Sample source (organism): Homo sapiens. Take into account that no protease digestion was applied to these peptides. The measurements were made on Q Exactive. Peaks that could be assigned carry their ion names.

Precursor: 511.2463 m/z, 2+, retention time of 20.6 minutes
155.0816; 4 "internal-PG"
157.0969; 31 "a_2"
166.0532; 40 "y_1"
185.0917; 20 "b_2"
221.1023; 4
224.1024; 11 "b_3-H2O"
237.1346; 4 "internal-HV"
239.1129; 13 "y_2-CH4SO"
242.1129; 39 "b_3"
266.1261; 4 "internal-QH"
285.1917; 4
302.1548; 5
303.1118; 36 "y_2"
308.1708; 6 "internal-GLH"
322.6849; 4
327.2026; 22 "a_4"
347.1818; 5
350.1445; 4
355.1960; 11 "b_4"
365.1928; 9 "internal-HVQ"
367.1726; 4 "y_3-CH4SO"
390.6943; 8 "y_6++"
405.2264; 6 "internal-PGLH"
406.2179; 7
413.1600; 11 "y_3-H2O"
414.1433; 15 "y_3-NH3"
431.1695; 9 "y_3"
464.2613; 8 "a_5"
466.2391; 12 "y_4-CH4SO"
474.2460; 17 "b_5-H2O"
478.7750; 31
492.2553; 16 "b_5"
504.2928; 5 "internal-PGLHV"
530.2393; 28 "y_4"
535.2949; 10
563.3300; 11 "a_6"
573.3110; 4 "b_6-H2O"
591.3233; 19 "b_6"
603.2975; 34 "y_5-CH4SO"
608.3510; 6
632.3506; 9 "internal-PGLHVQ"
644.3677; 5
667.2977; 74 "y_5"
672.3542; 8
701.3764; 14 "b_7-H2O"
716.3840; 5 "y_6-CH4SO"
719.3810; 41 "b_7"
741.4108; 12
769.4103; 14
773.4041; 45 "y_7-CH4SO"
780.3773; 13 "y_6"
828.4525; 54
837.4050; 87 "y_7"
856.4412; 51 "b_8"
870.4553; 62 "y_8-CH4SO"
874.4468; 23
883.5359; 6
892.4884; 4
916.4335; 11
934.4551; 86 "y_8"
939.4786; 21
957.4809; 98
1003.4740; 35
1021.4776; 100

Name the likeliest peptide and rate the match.
SPGLHVQHM[Oxidation], 0.99

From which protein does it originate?
Coiled-coil domain-containing protein 6 (CCDC6, Q16204), residues 395 to 403.